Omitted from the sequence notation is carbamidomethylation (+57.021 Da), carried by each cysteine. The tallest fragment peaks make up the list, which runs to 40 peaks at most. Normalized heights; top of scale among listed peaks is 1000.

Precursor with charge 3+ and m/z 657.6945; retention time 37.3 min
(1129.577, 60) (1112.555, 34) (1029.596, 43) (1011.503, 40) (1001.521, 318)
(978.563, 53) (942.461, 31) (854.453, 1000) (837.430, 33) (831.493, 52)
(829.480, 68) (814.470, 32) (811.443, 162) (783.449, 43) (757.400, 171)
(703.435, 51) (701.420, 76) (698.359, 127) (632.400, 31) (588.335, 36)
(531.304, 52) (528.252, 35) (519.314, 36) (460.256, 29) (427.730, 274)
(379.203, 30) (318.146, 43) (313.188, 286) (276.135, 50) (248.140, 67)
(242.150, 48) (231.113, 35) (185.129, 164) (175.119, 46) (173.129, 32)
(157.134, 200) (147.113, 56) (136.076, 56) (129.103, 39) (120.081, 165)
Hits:
#1 RQDQLGLMSLQLQEALK | 99%
Elemental formula: C84H147N25O27S | Calculated monoisotopic mass: 1970.0619 Da | Mass error: -0.1 ppm | Explained intensity: 17% | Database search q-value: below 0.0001 | Source protein: Centrosomal protein of 128 kDa (CEP128, Q6ZU80) | Order not fixed by the main ion series: R1-Q4, L5-G6, S9-L10, Q13-L16
Assigned peaks:
- y_1-H2O, 129.103
- y_1, 147.113
- b_4, 528.252
- y_5, 588.335
- b_6, 698.359
- y_6, 701.420
- a_7, 783.449
- b_7, 811.443
- y_7, 829.480
- b_9-H2O, 1011.503
- y_9, 1029.596
Apparently also in the isolation window: ALQFPPEGWLR, 2+, precursor 657.35. Ions: y_1 175.119, b_2 185.129, b_3 313.188, b_4 460.256, y_4 531.304, y_6 757.400, y_7 854.453, y_8 1001.521, y_9 1129.577

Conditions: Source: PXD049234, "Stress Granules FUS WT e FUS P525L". Derived from Homo sapiens. Recorded for this sample: material: stress granule immunoprecipitate; genotype: FUS wild type; treatment: anti-GFP pull-down (GFP-G3BP1); stress: sodium arsenite 0.5 mM. The sample was digested using trypsin. The spectra come from Orbitrap Exploris 480, and fragmentation was by HCD.